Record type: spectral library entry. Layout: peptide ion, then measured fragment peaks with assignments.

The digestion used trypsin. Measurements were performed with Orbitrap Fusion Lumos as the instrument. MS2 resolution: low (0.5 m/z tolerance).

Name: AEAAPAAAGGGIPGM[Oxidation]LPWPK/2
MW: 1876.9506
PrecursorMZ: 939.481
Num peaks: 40
169.1 28
175.2 14
185.2 14
186.1 14
201.1 54 b(2)
226.2 15 y(2)-18
240.2 54
244.1 48 y(2) or a(3)
272.2 100 b(3)
283.2 21
284.1 15
298.2 14
311.2 55
315.2 15 a(4)
340.2 18
343.2 32 b(4)
369.1 23
382.2 20
411.3 19
414.1 15
440.2 26 b(5)
482.2 37
511.2 38 b(6)
527.3 64 y(4)
539.3 25
567.3 21
582.3 38 b(7)
595.3 45
640.4 18 y(5)
653.4 19 b(8)
670.4 14
698.4 21
768.5 42 y(16)^2+
804.0 13 y(17)^2+
877.5 76
942.4 22
1161.6 24
1225.7 39 y(12)
1240.6 20
1296.7 17 y(13)
Chance of being right: 99%